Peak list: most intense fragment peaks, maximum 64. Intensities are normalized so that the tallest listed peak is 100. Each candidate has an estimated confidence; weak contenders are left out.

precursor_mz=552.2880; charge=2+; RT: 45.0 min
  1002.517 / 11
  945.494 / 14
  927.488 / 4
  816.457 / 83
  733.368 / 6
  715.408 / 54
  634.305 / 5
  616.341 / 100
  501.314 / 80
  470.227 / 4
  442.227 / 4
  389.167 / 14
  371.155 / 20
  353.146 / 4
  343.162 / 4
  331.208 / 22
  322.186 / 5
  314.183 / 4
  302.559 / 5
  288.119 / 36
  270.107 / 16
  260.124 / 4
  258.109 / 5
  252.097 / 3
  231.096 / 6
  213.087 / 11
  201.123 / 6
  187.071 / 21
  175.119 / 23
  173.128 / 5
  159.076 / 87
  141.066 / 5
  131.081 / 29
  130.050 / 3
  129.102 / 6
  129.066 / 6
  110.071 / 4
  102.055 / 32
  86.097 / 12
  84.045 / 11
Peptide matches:
- TGETVDGLGVR, 0.99
Calculated mass: 1102.5619 Da; Bond coverage: 8 of 10; Measured neutral mass: 1102.561 Da; Order not fixed by the main ion series: G7-L8, G9-V10
Peak labels: 175.119 [y1 +R]; 331.208 [y3 +GV]; 501.314 [y5 +GL]; 616.341 [y6 +D]; 715.408 [y7 +V]; 816.457 [y8 +T]; 945.494 [y9 +E]; 1002.517 [y10 +G]; 159.076 [b2 +TG]; 288.119 [b3 +E]; 389.167 [b4 +T]; 314.183 [y3-NH3]; 927.488 [y9-H2O]; 141.066 [b2-H2O]; 270.107 [b3-H2O]; 371.155 [b4-H2O]; 470.227 [b5-H2O]; 131.081 [a2]; 260.124 [a3]; 173.128 [int. TV-CO]; 187.071 [int. GE]; 201.123 [int. TV]; 213.087 [int. ET-H2O]; 231.096 [int. ET]; 343.162 [int. DGLG]; 84.045 [E-H2O immonium]; 86.097 [L/I immonium]; 102.055 [E immonium]

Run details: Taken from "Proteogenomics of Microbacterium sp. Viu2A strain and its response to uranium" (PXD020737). Species: Microbacterium sp. Sample conditions: strain: Viu2A. Proteins were subjected to digestion with trypsin. For these measurements the instrument was Q Exactive HF.